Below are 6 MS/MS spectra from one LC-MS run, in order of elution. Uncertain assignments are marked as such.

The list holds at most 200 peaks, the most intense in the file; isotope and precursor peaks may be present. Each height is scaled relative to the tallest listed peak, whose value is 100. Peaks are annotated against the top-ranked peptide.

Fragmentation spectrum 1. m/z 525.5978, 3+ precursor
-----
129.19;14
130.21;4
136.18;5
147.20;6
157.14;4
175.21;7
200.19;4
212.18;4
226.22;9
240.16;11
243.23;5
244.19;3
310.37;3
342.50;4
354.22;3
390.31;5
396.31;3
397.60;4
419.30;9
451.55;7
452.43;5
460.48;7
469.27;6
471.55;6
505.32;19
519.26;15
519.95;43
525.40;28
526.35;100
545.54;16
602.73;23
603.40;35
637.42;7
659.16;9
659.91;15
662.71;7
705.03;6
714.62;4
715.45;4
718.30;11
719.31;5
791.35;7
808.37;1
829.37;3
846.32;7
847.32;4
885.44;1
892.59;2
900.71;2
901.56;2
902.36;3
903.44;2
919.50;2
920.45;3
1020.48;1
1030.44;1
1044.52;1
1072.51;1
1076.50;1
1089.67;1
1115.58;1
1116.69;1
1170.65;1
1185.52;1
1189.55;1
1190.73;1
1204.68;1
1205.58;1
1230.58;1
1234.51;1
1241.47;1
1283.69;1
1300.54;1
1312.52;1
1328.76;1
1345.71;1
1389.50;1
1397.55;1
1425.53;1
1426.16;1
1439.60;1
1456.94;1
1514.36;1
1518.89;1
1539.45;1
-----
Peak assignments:
y1 +K: 147.20
y6: 791.35
y6++: 396.31
y7 +Q: 919.50
y7++: 460.48
y9++ +GL: 545.54
y10++ +D: 602.73
b4++: 243.23
y7-NH3: 902.36
b2-NH3: 240.16
b6-H2O: 637.42
y1-H2O or b2++: 129.19
y11++ or y5-H2O: 659.16
precursor-H2O+++: 519.26
What it could be:
#1 QQIDGLQNEMNRK selected as M+1 - 0.99
Mods: none
Backbone bonds with an ion: 5 of 12
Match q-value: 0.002
From protein: A-kinase anchor protein 9 (Akap9, Q70FJ1)

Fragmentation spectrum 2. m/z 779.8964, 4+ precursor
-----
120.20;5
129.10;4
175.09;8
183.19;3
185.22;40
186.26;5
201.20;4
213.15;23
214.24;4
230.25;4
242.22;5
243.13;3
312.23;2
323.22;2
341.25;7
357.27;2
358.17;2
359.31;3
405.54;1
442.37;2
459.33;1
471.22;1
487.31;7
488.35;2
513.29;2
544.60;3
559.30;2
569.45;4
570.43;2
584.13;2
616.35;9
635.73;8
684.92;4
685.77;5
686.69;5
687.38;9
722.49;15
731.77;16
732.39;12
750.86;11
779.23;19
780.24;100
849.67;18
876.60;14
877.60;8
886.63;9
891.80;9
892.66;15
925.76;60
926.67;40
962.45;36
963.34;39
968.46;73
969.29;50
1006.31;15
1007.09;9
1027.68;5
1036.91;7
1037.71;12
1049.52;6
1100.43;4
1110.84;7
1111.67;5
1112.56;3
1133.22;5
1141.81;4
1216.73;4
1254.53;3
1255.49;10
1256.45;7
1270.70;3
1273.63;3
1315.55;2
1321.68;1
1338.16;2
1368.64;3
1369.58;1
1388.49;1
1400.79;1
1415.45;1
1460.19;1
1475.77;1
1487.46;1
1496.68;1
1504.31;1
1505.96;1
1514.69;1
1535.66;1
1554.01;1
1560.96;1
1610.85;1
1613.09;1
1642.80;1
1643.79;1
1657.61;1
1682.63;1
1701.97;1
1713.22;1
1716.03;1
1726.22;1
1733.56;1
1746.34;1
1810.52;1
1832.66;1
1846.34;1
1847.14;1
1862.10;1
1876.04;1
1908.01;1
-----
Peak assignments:
y1 +R: 175.09
y3 +AL: 359.31
y4 +Q: 487.31
y5 +E: 616.35
y6 +A: 687.38
y12: 1255.49
y13 +I: 1368.64
y13++: 684.92
y23++: 1273.63
y23+++: 849.67
y25+++ +TQ: 925.76
y26+++ +Q: 968.46
b2 +VL: 213.15
b3 +Q: 341.25
b4 +T: 442.37
b14: 1610.85
b21++: 1141.81
b3-H2O: 323.22
b19-H2O++: 1037.71
a2: 185.22
b20+++ or b13-H2O++: 732.39
y27+++ or y9-H2O: 1006.31
F immonium: 120.20
y4 isotope: 488.35
y12 isotope: 1256.45
y13 isotope: 1369.58
What it could be:
#1 VLQTQLDTLRQGQEHIGSSCSFAEQALR selected as M+1 - 0.99
Mods: none
Backbone bonds with an ion: 13 of 27
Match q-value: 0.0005
From protein: Tripartite motif-containing protein 3 (Trim3, Q9R1R2)

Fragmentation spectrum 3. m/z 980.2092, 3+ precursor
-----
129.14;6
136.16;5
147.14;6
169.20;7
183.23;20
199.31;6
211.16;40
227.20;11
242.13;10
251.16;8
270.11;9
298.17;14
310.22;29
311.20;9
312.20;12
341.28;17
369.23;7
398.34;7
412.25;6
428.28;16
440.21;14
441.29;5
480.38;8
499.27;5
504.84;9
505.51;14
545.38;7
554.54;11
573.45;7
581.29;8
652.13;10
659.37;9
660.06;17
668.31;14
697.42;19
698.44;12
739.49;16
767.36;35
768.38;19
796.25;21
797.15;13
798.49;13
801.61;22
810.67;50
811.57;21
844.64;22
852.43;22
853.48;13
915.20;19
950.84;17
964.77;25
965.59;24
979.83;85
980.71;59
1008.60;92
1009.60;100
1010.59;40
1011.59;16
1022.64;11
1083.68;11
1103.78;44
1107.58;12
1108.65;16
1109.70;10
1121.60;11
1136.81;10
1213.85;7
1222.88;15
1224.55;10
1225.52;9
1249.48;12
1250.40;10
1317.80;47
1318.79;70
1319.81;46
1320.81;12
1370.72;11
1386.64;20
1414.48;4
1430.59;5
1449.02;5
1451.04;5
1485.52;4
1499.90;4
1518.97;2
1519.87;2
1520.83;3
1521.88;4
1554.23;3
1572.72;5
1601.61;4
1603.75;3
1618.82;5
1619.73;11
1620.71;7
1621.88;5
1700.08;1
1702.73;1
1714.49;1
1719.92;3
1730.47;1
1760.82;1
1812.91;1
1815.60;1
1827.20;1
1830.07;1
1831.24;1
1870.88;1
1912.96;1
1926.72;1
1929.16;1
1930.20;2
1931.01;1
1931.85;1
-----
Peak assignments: none made
What it could be: no reliable match

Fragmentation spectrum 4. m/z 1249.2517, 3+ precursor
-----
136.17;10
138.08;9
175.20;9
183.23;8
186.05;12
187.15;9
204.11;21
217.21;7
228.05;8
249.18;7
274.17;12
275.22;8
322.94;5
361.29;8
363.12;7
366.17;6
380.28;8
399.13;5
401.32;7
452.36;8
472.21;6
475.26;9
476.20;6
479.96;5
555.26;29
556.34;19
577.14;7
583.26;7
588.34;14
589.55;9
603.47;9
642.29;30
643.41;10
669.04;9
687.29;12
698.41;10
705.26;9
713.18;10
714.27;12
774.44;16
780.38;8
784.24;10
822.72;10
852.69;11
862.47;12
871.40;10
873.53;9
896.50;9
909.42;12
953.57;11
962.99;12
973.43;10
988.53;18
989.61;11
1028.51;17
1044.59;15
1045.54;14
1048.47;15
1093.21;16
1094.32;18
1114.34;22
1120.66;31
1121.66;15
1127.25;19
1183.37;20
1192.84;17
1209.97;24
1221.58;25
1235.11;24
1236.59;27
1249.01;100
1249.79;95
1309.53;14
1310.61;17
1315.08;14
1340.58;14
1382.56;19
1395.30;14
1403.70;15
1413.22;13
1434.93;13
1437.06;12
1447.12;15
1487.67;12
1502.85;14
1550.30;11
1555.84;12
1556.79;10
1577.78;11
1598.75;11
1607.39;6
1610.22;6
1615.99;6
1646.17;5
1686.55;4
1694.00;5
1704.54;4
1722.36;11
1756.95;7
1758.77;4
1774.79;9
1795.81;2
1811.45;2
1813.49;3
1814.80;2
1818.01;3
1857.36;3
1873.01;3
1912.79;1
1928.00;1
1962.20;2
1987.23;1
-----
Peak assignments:
y1 +R: 175.20
y2 +V: 274.17
y2++: 138.08
y3 +S: 361.29
y4 +N: 475.26
y5 +L: 588.34
y6 +V: 687.29
y7 +S: 774.44
y8 +V: 873.53
y9 +D: 988.53
y14: 1555.84
y15 +M: 1686.55
y17 +GE: 1873.01
y29++: 1615.99
b4: 401.32
b7 +IHE: 780.38
b10 +QLV: 1120.66
b11 +T: 1221.58
b16: 1814.80
y18-NH3: 1912.79
Y immonium: 136.17
y9 isotope: 989.61
b10 isotope: 1121.66
y14 isotope: 1556.79
What it could be:
#1 SALEIHEQLVTYDEEGGGEMDTTSYDVSVLNSVR selected as M+2 - 0.85
Mods: none
Backbone bonds with an ion: 18 of 33
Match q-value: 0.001
From protein: Cadherin-5 (Cdh5, P55284)

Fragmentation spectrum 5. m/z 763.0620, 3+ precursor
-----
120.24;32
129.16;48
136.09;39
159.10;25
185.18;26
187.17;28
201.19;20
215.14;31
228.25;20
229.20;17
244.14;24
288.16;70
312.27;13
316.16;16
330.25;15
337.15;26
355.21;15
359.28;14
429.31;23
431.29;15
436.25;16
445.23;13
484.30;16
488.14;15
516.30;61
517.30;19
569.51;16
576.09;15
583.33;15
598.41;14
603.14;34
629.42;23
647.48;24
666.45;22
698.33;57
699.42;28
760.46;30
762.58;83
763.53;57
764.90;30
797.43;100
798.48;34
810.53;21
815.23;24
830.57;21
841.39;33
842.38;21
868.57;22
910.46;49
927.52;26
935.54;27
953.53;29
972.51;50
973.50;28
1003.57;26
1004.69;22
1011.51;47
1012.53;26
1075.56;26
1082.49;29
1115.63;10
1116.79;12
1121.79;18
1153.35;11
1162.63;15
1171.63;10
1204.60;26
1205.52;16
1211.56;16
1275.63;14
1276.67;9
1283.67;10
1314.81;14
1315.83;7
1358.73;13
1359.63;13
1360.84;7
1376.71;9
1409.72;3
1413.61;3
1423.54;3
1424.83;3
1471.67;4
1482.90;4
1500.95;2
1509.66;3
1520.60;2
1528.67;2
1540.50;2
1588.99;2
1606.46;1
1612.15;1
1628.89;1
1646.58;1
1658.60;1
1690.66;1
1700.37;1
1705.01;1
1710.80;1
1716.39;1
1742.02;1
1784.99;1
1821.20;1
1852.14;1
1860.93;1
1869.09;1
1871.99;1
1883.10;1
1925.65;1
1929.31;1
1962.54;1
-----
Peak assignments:
y3 +CSK: 337.15
y4 +V: 436.25
y5 +F: 583.33
y6 +D: 698.33
y7 +V: 797.43
y8 +L: 910.46
y9 +T: 1011.51
y10 +A: 1082.49
y11 +E: 1211.56
b3 +KII: 355.21
b4 +E: 484.30
b5 +Y: 647.48
b6 +I: 760.46
b9 +GEE: 1075.56
b10 +E: 1204.60
b10++: 603.14
b11 +A: 1275.63
b12 +T: 1376.71
b14 +LV: 1588.99
y1-H2O: 129.16
y14-NH3: 1509.66
b12-H2O: 1358.73
b13-H2O: 1471.67
b11-H2O++ or b5-H2O: 629.42
F immonium: 120.24
Y immonium: 136.09
y6 isotope: 699.42
y7 isotope: 798.48
y9 isotope: 1012.53
b10 isotope: 1205.52
b11 isotope: 1276.67
b12-H2O isotope: 1359.63
What it could be:
#1 KIIEYIGEEEATLVDFVCSK selected as M+1 - 0.99
Mods: none
Backbone bonds with an ion: 13 of 19
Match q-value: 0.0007
From protein: RNA-binding protein 25 (Rbm25, B2RY56)

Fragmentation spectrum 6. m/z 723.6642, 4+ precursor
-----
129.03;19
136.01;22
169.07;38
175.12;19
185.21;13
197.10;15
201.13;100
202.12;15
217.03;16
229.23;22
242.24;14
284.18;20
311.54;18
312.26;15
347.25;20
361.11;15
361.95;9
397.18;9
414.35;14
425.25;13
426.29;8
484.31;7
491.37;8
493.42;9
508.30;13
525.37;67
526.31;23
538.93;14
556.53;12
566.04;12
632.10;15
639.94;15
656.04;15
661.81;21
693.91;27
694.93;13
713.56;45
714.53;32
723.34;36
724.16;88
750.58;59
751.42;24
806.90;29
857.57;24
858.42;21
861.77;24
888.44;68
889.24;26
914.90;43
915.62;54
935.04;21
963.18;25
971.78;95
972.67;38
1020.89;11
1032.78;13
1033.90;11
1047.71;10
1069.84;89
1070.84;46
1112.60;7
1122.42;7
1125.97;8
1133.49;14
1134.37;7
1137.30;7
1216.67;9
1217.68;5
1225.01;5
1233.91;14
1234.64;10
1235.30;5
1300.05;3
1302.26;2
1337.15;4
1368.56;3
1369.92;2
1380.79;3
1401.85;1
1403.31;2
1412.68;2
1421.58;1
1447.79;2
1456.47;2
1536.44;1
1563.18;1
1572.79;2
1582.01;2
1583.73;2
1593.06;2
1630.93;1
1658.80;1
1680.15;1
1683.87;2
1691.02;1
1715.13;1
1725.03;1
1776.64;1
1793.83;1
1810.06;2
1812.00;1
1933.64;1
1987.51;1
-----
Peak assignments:
y13++: 693.91
y14++ +L: 750.58
y15++ +L: 806.90
y16++ +T: 857.57
y17++ +D: 914.90
y18++ +L: 971.78
y19++ +V: 1020.89
y20++ +P: 1069.84
y20+++: 713.56
y21++ +Q: 1133.49
y23++ +SL: 1233.91
y25+++ +PV: 888.44
b2 +DI: 229.23
b4 +PV: 425.25
b12++: 639.94
y1-H2O: 129.03
a2: 201.13
a4: 397.18
a5: 484.31
What it could be:
#1 DIPVSLQPVLDTLLQLSGPKSPMVSKK selected as M+1 - 0.98
Mods: none
Backbone bonds with an ion: 11 of 26
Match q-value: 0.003
From protein: WD repeat-containing protein 81 (Wdr81, Q5ND34)

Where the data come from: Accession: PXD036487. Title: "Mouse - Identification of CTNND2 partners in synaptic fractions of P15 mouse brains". Species of origin: Mus musculus. Brain subcellular fractionation gave CHAPS-solubilised synaptic membranes; co-IP used anti-CTNND2 or IgG cross-linked to protein G magnetic beads; on-bead trypsin/LysC digestion; C18 StageTip desalting; LC-MS/MS on an Orbitrap Fusion. Sample details: strain: Swiss; material: brain synaptic membrane fraction; time: postnatal day 15. Proteolysis was carried out with trypsin. Spectra were acquired by HCD fragmentation; the instrument was Orbitrap Fusion. The fragment scans are low resolution (about ±0.5 m/z).